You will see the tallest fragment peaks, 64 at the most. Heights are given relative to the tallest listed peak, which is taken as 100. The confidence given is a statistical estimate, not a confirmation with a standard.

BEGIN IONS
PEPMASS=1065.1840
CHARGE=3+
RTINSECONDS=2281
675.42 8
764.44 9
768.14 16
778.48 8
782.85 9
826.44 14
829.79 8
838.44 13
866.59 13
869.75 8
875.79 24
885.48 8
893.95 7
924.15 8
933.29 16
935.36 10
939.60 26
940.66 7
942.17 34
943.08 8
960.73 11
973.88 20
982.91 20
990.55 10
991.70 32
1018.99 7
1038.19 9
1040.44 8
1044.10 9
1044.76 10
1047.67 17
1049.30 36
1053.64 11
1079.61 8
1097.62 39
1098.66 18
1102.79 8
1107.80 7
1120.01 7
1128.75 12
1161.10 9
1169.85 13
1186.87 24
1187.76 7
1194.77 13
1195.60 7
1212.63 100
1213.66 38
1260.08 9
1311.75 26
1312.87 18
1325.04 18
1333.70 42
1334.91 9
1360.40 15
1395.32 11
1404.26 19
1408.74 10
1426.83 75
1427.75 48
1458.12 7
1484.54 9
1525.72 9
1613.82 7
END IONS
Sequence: LLSQSGPVHAPVFTM(+15.99)SVDVDGTTYEASGPSK [firm, 99%]
PTMs: oxidation on M15
Elemental formula: C139H217N35O49S
Calculated monoisotopic mass: 3192.5285 Da
Mass error: +0.5 ppm
Bond coverage: 13 of 30
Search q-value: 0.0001
Organism: Homo sapiens
Precursor neutral mass: 3192.530 Da
Assignments: 1212.63 is y12, 1426.83 is y14, 1427.75 is y14 iso1, 1097.62 is y11, 1213.66 is y12 iso1, 1049.30 is b20^2+, 942.17 is b18^2+, 991.70 is b19^2+, 939.60 is y9, 1311.75 is y13, 875.79 is b17-H2O^2+, 1186.87 is b12, 1325.04 is b25^2+, 1098.66 is y11 iso1, 1312.87 is y13 iso1, 933.29 is b18-H2O^2+, 1360.40 is b26^2+, 1169.85 is b23-H2O^2+ or b12-NH3, 838.44 is y8, 1408.74 is y14-H2O, 1484.54 is y29^2+, 1525.72 is y15, 675.42 is y7, 1102.79 is y21^2+, 1079.61 is y11-H2O, 1187.76 is b12 iso1, 940.66 is y9 iso1

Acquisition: The sample under study is from Homo sapiens. Experimental condition: strain: HEK293T; material: cells; treatment: bait: MALAT1-targeting guide RNA; method: CARPID proximity labelling, LC-MS/MS. Digestion enzyme: trypsin. Fragment tolerance: 0.5 m/z.